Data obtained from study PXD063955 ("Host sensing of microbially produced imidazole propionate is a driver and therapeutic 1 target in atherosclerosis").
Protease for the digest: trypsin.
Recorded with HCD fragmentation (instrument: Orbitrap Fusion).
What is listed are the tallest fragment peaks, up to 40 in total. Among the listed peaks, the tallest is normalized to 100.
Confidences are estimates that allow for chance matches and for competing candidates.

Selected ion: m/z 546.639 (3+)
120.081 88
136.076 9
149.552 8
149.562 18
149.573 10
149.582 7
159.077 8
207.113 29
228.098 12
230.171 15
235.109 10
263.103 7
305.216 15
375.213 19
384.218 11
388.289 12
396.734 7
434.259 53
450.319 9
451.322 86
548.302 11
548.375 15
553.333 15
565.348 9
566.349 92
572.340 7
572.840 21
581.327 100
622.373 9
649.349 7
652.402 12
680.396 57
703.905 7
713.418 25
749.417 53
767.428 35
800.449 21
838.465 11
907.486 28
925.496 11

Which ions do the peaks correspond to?
451.322 [y1 +K(+304.21)], 566.349 [y2 +D], 713.418 [y3 +F], 800.449 [y4 +S], 434.259 [b1 +(+304.21)-E], 581.327 [b2 +F], 680.396 [b3 +V], 767.428 [b4 +S], 838.465 [b5 +A], 925.496 [b6 +S], 749.417 [b4-H2O], 907.486 [b6-H2O], 553.333 [a2], 652.402 [a3], 159.077 [int SA], 207.113 [int SF-CO], 235.109 [int SF], 263.103 [int FD], 120.081 [imm(F)], 305.216 [intact tag]

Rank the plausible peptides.
(+304.21)-EFVSASFDK(+304.21)
Confidence: 0.99

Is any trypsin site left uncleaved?
No missed sites.

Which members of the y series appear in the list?
y1, y2, y3 and y4.